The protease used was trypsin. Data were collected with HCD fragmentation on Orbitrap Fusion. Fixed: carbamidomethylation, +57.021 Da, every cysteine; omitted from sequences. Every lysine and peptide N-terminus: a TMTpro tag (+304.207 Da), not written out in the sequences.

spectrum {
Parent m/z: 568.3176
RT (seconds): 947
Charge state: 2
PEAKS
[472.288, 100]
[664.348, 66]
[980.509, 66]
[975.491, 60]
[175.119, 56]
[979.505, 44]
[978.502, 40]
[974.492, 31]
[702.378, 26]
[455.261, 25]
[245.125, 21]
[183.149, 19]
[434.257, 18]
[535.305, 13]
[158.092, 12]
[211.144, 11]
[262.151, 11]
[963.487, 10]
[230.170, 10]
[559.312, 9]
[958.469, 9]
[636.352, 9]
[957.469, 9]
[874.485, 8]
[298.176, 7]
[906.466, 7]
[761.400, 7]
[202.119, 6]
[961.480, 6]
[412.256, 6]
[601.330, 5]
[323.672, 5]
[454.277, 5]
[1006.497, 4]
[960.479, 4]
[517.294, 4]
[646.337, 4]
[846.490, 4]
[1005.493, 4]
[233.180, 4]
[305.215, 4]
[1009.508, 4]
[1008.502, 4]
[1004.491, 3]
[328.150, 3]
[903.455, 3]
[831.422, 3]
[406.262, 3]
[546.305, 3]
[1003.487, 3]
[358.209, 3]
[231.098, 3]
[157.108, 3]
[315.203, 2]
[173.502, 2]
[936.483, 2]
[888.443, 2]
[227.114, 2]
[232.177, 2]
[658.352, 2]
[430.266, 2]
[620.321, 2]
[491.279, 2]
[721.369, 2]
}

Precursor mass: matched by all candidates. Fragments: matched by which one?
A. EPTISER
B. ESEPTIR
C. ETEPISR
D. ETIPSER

C
The matched b and y ions number 3 for A, 3 for B, 10 for C and 5 for D.

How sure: confident, 99%
Peaks accounted for:
157.11 → y1-H2O
158.09 → y1-NH3
175.12 → y1
183.15 → internal PI-CO
211.14 → internal PI
231.10 → internal TE
245.13 → y2-NH3
262.15 → y2
298.18 → internal PIS
305.22 → whole tag
328.15 → internal TEP
358.21 → y3-NH3
406.26 → a1
434.26 → b1
454.28 → y4-H2O
455.26 → y4-NH3
472.29 → y4
517.29 → b2-H2O
535.31 → b2
559.31 → p-H2O++
601.33 → y5
636.35 → a3
646.34 → b3-H2O
664.35 → b3
702.38 → y6
761.40 → b4
846.49 → a5
874.49 → b5